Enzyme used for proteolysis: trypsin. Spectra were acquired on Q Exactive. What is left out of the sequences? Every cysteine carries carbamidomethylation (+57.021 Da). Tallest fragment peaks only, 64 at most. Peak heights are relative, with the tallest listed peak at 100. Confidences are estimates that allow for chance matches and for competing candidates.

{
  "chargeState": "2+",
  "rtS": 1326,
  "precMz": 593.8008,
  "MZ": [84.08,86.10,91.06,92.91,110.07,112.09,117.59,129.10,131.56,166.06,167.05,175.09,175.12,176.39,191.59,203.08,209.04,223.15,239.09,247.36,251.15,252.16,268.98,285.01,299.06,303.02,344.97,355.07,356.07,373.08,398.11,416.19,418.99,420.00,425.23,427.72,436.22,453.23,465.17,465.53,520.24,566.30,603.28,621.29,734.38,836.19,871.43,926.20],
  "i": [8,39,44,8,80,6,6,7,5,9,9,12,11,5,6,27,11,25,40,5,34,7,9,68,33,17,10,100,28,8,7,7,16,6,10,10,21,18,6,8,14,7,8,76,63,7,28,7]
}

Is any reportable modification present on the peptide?
No, there is none to report.

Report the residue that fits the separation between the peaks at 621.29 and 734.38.
The step is 113.09; leucine or isoleucine (L/I) has residue mass 113.08 and matches it.

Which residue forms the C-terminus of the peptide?
Arginine, symbol R.

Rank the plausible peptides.
MAIHLTSGSNR
ID confidence: 99%

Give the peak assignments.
{"175.12": "y1 +R", "520.24": "y5", "621.29": "y6 +T", "734.38": "y7 +L", "871.43": "y8 +H", "436.22": "y8^2+", "203.08": "b2 +MA", "453.23": "b4 +IH", "416.19": "y4-NH3", "603.28": "y6-H2O", "175.09": "a2", "425.23": "a4", "223.15": "int IH-CO", "251.15": "int IH", "86.10": "imm L/I", "110.07": "imm H", "112.09": "imm R-NH3"}

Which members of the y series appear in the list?
y1, y5, y6, y7 and y8.

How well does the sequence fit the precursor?
Using the theoretical m/z of 593.8035, one obtains an error of -4.5 ppm.

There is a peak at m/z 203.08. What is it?
m/z 203.08 corresponds to b2, i.e. the first 2 residues (MA), charge 1+.

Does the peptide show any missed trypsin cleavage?
None present.